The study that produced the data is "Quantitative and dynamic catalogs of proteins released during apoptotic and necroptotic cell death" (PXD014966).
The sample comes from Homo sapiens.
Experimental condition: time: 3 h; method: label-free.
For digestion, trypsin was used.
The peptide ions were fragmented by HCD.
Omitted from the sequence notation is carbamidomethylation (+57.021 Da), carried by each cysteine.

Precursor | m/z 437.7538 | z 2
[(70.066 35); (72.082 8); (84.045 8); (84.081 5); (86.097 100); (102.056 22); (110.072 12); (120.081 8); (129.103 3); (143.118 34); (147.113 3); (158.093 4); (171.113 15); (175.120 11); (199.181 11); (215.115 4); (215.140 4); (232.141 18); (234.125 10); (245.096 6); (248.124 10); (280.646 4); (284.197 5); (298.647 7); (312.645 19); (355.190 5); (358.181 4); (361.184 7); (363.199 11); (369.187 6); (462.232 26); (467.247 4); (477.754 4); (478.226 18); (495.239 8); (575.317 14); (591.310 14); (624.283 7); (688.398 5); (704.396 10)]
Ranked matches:
1. GLLLDTSR (confidence 50%)
2. GILIDTSR (confidence 50%)
These differ only by I and L, which have the same mass.
Observed mass: 873.493 Da
Peak annotations under the best match:
- 86.097: imm. L/I
- 143.118: a2
- 158.093: y1-NH3
- 171.113: b2
- 175.120: y1
- 284.197: b3
- 363.199: y3
- 478.226: y4
- 591.310: y5
- 704.396: y6